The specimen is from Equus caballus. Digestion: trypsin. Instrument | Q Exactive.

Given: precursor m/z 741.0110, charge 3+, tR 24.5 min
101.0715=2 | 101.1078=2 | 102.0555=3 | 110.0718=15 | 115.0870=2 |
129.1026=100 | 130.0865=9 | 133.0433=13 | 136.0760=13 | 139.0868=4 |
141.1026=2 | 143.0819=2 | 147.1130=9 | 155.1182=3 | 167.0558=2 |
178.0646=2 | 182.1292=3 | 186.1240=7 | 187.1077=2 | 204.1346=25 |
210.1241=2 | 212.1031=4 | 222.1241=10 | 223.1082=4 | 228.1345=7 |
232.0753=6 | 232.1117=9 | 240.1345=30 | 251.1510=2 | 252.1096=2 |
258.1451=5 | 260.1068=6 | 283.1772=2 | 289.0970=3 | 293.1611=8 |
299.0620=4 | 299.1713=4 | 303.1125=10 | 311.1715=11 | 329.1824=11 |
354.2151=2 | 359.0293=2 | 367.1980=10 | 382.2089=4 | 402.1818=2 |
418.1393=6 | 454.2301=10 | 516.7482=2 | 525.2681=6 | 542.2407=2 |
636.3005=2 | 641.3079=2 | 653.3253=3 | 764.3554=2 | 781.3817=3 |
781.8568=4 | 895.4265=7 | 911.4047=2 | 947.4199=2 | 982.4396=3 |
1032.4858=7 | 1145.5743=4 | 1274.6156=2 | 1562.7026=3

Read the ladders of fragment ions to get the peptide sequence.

Since the precursor at m/z 741.0110 has charge 3+, its neutral mass is 2220.011 Da.

y ladder, read from the C-terminal end, beginning with water plus a proton (19.018):
y1 147.1130: +128.0952 = K
y2 204.1346: +57.0216 = G
y3 367.1980: +163.0634 = Y
y4 454.2301: +87.0321 = S
y5 525.2681: +71.0380 = A
y6 653.3253: +128.0572 = Q
y7 781.3817: +128.0564 = Q
y8 895.4265: +114.0448 = N
y9 1032.4858: +137.0593 = H
y10 1145.5743: +113.0885 = L/I
y11 1274.6156: +129.0413 = E
y13 1562.7026: +288.0870 = a gap, perhaps C(+57.02) + Q
Last y ion to MH+: 658.32 = a gap, left open

Take a proton (1.007) as the start and read the b series from the N-terminus:
b2 258.1451: +257.1378 = a gap, perhaps E + K, or R + T
b3 329.1824: +71.0373 = A

Across the two ladders, b 329.1824 to the complement of y 1562.7026: 330.14 = a gap, left open

Putting the steps together: {257.1378}A{330.14}{288.0870}ELHNQQASYGK. This is not a full sequence. Each L may be isoleucine.

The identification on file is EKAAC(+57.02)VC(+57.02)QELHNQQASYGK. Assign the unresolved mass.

EK weighs 257.138, for the gap of 257.1378.
AC(+57.02)V weighs 330.136, for the gap of 330.14.
C(+57.02)Q weighs 288.089, for the gap of 288.0870.
Total: 2220.005 Da calculated, 2220.011 Da from the precursor.

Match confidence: firm, 99%
Fragment assignments:
- Imm-Q, 101.0715
- Imm-K, 101.1078
- a1, 102.0555
- Imm-H, 110.0718
- internal AA-CO, 115.0870
- y1-H2O, 129.1026
- y1-NH3, 130.0865
- Imm-C(cam), 133.0433
- Imm-Y, 136.0760
- internal AA, 143.0819
- y1, 147.1130
- y2-H2O, 186.1240
- y2-NH3, 187.1077
- y2, 204.1346
- internal AC(+57.02), 232.0753
- internal C(+57.02)V-CO, 232.1117
- b2-H2O, 240.1345
- internal LH, 251.1510
- internal HN, 252.1096
- b2, 258.1451
- internal C(+57.02)V, 260.1068
- internal C(+57.02)Q, 289.0970
- internal AAC(+57.02), 303.1125
- b3-H2O, 311.1715
- b3, 329.1824
- y3, 367.1980
- b4-H2O, 382.2089
- internal AAC(+57.02)V, 402.1818
- internal C(+57.02)QE, 418.1393
- y4, 454.2301
- y9^2, 516.7482
- y5, 525.2681
- b5-H2O, 542.2407
- y6-NH3, 636.3005
- b6-H2O, 641.3079
- y6, 653.3253
- y7-NH3, 764.3554
- y7, 781.3817
- y13^2, 781.8568
- y8, 895.4265
- y15^2, 911.4047
- y17^2, 982.4396
- y9, 1032.4858
- y10, 1145.5743
- y11, 1274.6156
- y13, 1562.7026